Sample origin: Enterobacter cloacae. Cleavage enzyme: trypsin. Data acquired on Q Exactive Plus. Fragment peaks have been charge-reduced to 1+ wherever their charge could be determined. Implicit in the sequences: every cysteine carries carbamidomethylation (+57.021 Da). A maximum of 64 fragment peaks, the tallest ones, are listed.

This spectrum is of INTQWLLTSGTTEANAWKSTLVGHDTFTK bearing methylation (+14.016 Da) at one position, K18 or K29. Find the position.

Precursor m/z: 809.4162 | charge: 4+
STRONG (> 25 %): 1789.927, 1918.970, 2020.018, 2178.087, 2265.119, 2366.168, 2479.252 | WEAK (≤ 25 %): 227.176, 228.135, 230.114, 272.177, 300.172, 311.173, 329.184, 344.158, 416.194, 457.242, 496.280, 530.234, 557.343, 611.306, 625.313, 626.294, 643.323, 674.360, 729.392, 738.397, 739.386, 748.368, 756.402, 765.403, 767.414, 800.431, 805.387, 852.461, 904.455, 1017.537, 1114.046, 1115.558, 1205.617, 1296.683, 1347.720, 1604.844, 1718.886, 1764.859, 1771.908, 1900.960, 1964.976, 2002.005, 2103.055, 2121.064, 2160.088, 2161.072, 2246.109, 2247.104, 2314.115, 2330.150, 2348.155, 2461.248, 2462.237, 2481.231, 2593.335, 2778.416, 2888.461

Assigned site K18: INTQWLLTSGTTEANAWK[+14.0157]STLVGHDTFTK. Looking at y4 at 496.280, y7 at 805.387 and y8 at 904.455, the match is with K18, not with K29.

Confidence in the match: 90%
Ion assignments:
227.176 internal LL
228.135 b2
230.114 internal TQ
272.177 internal WL-CO
300.172 internal WL
311.173 b3-H2O
329.184 b3
344.158 internal NTQ
416.194 internal TQW
457.242 b4
496.280 y4
530.234 internal NTQW
611.306 y5
625.313 b5-H2O
626.294 b5-NH3
643.323 b5
738.397 b6-H2O
739.386 b6-NH3
748.368 y6
756.402 b6
767.414 y13^2
805.387 y7
852.461 b7-NH3
904.455 y8
1017.537 y9
1205.617 y11
1296.683 y24^2
1347.720 y12
1604.844 y14
1718.886 y15
1771.908 y16-H2O
1789.927 y16
1900.960 y17-H2O
1918.970 y17
2002.005 y18-H2O
2020.018 y18
2103.055 y19-H2O
2121.064 y19
2160.088 y20-H2O
2161.072 y20-NH3
2178.087 y20
2247.104 y21-H2O
2265.119 y21
2348.155 y22-H2O
2366.168 y22
2461.248 y23-H2O
2462.237 y23-NH3
2479.252 y23
2778.416 y25
2888.461 y26-H2O